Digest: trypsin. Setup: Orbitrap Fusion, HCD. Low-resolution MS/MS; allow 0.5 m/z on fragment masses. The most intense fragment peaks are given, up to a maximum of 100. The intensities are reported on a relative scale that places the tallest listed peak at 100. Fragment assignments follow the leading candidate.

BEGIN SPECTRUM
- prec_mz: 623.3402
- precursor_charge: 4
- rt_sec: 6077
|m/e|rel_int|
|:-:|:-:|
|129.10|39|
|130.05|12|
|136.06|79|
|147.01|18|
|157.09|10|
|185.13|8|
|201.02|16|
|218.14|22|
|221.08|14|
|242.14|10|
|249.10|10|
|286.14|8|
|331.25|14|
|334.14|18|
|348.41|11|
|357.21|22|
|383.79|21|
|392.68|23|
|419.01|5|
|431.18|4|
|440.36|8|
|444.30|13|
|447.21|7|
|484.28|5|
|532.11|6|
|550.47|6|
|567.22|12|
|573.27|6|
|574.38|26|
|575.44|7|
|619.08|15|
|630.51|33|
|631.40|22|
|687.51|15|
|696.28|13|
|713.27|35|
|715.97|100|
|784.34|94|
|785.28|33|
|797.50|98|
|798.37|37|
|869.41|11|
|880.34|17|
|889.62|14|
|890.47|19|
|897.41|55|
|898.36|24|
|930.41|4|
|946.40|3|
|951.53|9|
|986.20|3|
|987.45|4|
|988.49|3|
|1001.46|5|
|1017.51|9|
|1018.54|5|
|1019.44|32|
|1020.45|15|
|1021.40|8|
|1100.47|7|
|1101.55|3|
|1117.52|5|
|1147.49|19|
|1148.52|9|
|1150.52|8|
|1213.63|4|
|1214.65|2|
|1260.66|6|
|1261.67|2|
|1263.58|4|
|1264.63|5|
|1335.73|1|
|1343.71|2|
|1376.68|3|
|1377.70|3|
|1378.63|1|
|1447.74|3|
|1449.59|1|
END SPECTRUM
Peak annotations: {"y1 +K": 147.01, "y2 +A": 218.14, "y3 +L": 331.25, "y4 +I": 444.30, "y5 +E": 573.27, "y8 +EMG": 890.47, "y9 +E": 1019.44, "y10 +K": 1147.49, "y10++": 574.38, "y11 +L": 1260.66, "y12++ +L": 687.51, "y13++ +G": 715.97, "y14++ +Y": 797.50, "y14+++": 532.11, "y16++ +AL": 889.62, "b2 +QL": 242.14, "b6": 713.27, "b6++": 357.21, "b7 +A": 784.34, "b7++": 392.68, "b8 +L": 897.41, "b10 +YG": 1117.52, "b12 +LL": 1343.71, "y1-H2O": 129.10, "y2-NH3": 201.02, "y9-H2O": 1001.46, "b5-NH3": 567.22, "b6-NH3": 696.28, "b10-NH3": 1100.47, "b11-NH3": 1213.63, "a8": 869.41, "y6 or y11++": 630.51, "b8-NH3 or y16-H2O++": 880.34, "precursor-H2O++++": 619.08, "imm(Y)": 136.06, "b7 iso1": 785.28, "b8 iso1": 898.36, "y9 iso1": 1020.45, "b10-NH3 iso1": 1101.55, "y10 iso1": 1148.52, "b11-NH3 iso1": 1214.65, "y11 iso1": 1261.67}
Likeliest peptide: QLRDAEALYGLLKEEMGEILAK (prob. 98%)
PTMs: none
Formula: C110H184N28O35S
Theoretical neutral mass: 2489.3200 Da
Mass error: +4.7 ppm
Share of listed intensity explained: 77%
Backbone bonds with an ion: 15 of 21